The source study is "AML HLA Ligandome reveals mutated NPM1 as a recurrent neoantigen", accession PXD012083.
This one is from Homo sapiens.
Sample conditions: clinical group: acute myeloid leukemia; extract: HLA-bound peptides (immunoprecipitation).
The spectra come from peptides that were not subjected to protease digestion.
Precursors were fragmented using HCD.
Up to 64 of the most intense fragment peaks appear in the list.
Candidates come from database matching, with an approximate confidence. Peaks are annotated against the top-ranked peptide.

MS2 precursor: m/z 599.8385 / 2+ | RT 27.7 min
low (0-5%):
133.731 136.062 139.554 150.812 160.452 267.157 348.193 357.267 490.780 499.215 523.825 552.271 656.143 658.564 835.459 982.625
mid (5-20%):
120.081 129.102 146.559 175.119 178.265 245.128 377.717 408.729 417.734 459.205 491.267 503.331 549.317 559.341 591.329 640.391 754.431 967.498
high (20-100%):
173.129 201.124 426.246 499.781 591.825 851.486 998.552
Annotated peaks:
m/z 175.119: y(1)
m/z 503.331: y(4)
m/z 640.391: y(5)
m/z 754.431: y(6)
m/z 377.717: y(6)^2
m/z 851.486: y(7)
m/z 426.246: y(7)^2
m/z 998.552: y(8)
m/z 499.781: y(8)^2
m/z 549.317: y(9)^2
m/z 201.124: b(2)
m/z 348.193: b(3)
m/z 417.734: y(7)-17^2
m/z 490.780: y(8)-18^2
m/z 491.267: y(8)-17^2
m/z 173.129: a(2)
m/z 591.329: parent-17^2
m/z 245.128: int(FP)
m/z 120.081: imm. F
Best match: TVFPNHTVKR
Est. probability: 99%
Elemental formula: C54H87N17O14 | Mass error: +0.5 ppm | Matched intensity: 80% | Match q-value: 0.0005 | Protein's organism: Homo sapiens | Measured neutral mass: 1197.662 Da | Residues the ladder does not order: T7-K9